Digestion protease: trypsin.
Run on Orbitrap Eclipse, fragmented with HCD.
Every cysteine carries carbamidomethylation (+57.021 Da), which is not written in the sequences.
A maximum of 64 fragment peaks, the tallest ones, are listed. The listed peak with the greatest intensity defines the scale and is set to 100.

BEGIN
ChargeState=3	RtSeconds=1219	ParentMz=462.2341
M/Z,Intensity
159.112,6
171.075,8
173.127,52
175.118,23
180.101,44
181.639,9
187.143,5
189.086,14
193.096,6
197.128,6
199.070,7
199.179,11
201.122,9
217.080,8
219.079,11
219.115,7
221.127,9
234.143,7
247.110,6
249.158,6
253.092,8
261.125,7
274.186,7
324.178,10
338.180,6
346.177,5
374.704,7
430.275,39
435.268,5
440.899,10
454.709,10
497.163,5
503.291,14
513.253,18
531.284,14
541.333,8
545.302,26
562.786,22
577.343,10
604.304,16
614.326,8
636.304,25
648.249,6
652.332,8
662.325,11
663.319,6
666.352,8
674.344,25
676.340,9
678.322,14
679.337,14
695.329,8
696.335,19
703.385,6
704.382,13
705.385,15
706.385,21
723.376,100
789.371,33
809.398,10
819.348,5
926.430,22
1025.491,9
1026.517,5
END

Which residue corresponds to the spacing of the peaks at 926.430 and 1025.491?
That is a gap of 99.061, so it matches valine (V) (residue mass 99.068).

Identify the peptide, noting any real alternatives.
1. LM[Oxidation]VVHDEN[Deamidated]GVVR (0.99)

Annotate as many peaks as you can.
mz,ion
175.118,y1+
197.128,b2-CH4SO+
261.125,b2+
274.186,y2+
346.177,internal-M[Oxidation]VV
430.275,y4+
440.899,precursor-CH4SO+++
454.709,y8-H2O++
497.163,internal-HDEN[Deamidated]
513.253,y9++
545.302,y5+
562.786,y10++
604.304,y11-CH4SO++
636.304,y11++
674.344,y6+
789.371,y7+
926.430,y8+
1025.491,y9+